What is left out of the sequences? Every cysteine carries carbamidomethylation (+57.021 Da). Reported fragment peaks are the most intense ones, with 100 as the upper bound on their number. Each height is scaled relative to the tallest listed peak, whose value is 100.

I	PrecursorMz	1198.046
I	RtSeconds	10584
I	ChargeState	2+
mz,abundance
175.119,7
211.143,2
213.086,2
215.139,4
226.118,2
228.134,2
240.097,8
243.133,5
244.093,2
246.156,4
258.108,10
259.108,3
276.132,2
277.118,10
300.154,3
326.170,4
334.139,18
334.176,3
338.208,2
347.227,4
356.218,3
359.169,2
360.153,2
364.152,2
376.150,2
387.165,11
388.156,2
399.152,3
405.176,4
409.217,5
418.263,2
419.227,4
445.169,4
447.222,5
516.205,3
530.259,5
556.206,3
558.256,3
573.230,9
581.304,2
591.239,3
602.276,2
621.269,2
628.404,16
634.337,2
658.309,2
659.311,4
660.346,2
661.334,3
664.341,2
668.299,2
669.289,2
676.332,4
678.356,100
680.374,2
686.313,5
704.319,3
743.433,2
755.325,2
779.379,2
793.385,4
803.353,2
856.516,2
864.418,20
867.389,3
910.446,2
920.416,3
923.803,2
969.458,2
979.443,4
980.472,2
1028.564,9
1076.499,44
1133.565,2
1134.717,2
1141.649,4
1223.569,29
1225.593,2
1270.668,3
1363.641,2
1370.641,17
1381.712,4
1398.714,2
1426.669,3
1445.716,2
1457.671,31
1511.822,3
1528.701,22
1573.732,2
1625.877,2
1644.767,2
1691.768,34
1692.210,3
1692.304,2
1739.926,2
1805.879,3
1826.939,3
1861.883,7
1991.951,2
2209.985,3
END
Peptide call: EQFEGIYASFFPDADPTAYAR (prob. 0.99)
Modifications: none
Calculated mass: 2394.0804 Da
Intensity explained: 72%
Cleavages seen: 18 of 20
Organism: Danio rerio
Precursor neutral mass: 2394.077 Da
Identified fragments: y1 at 175.119, int. PD at 213.086, b2-H2O at 240.097, y2 at 246.156, b2 at 258.108, int. FE-H2O at 259.108, int. QF at 276.132, int. FE at 277.118, int. EGI at 300.154, int. FEG at 334.139, int. GIY at 334.176, int. FPD at 360.153, b3-H2O at 387.165, int. PDAD at 399.152, b3 at 405.176, y3 at 409.217, int. FEGI at 447.222, b4-H2O at 516.205, b5-H2O at 573.230, y5 at 581.304, b5 at 591.239, y6-H2O at 660.346, y6-NH3 at 661.334, a6 at 676.332, y6 at 678.356, b6-H2O at 686.313, b6 at 704.319, y7 at 793.385, y8 at 864.418, b7 at 867.389, b8-H2O at 920.416, y9 at 979.443, y10 at 1076.499, y11 at 1223.569, y12 at 1370.641, y13 at 1457.671, y14 at 1528.701, y15 at 1691.768, y17 at 1861.883

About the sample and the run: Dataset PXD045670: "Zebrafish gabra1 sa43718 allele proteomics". The sample was sourced from Danio rerio. Recorded for this sample: material: whole brain homogenate. Digestion protease: trypsin. The instrument in this experiment was Q Exactive.